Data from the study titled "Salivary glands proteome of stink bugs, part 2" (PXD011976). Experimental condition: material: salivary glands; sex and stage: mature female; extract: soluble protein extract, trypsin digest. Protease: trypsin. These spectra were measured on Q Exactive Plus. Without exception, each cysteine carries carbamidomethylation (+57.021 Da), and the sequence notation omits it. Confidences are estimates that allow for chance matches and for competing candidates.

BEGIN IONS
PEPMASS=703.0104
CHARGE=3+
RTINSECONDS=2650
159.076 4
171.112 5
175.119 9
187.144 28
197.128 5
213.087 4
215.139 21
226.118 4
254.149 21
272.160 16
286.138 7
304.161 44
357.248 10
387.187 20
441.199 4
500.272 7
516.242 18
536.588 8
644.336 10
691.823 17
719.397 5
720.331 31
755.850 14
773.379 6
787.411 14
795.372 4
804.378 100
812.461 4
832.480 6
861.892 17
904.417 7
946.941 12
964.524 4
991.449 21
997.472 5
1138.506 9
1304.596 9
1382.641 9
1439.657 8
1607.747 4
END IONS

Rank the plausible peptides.
ITGLDPAGPFFSMEKPDER [very strong]

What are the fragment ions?
- y1, 175.119
- y2, 304.161
- y4, 516.242
- y5, 644.336
- y6, 773.379
- y7, 904.417
- y8, 991.449
- y9, 1138.506
- y11, 1382.641
- y11^2+, 691.823
- y12, 1439.657
- y12^2+, 720.331
- y13^2+, 755.850
- y14, 1607.747
- y14^2+, 804.378
- y15^2+, 861.892
- y17^2+, 946.941
- y18^2+, 997.472
- b2, 215.139
- b3, 272.160
- b5, 500.272
- y14-18^2+, 795.372
- b2-18, 197.128
- b3-18, 254.149
- a2, 187.144
- internal TG, 159.076
- internal GL, 171.112
- internal DP, 213.087
- internal PAG, 226.118
- internal GLD, 286.138
- internal TGLD, 387.187

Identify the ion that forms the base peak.
m/z 804.378 corresponds to y14^2+, i.e. the last 14 residues (PAGPFFSMEKPDER), charge 2+.

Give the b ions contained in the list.
b2, b3 and b5.